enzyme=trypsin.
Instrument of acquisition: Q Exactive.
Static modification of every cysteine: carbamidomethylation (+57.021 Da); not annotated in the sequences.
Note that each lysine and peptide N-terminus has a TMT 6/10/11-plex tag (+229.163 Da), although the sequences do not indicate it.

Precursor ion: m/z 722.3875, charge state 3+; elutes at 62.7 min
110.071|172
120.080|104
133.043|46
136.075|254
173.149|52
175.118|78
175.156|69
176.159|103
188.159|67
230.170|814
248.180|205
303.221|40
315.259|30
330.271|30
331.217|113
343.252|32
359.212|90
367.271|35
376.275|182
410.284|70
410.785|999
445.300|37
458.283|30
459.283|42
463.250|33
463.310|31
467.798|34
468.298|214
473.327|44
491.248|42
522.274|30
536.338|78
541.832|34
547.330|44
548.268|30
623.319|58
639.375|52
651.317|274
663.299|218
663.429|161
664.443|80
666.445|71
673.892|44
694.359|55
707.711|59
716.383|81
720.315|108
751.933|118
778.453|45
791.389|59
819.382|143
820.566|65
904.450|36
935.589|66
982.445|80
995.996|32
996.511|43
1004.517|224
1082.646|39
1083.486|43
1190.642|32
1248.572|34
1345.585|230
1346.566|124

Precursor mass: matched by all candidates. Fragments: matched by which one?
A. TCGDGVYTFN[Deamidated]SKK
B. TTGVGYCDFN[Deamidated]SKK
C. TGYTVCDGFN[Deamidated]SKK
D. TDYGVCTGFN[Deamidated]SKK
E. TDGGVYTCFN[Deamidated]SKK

Answer A: TCGDGVYTFN[Deamidated]SKK.

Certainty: 99%
Fragment annotation: 376.275 -> y1, 367.271 -> y2 2+, 820.566 -> y3, 410.785 -> y3 2+, 935.589 -> y4, 468.298 -> y4 2+, 1082.646 -> y5, 541.832 -> y5 2+, 673.892 -> y7 2+, 751.933 -> y9 2+, 331.217 -> b1, 491.248 -> b2, 548.268 -> b3, 663.299 -> b4, 720.315 -> b5, 819.382 -> b6, 982.445 -> b7, 1083.486 -> b8, 1345.585 -> b10, 303.221 -> a1, 463.250 -> a2, 791.389 -> a6, 716.383 -> precursor-H2O 3+, 120.080 -> immonium F, 133.043 -> immonium C(cam), 136.075 -> immonium Y, 230.170 -> intact tag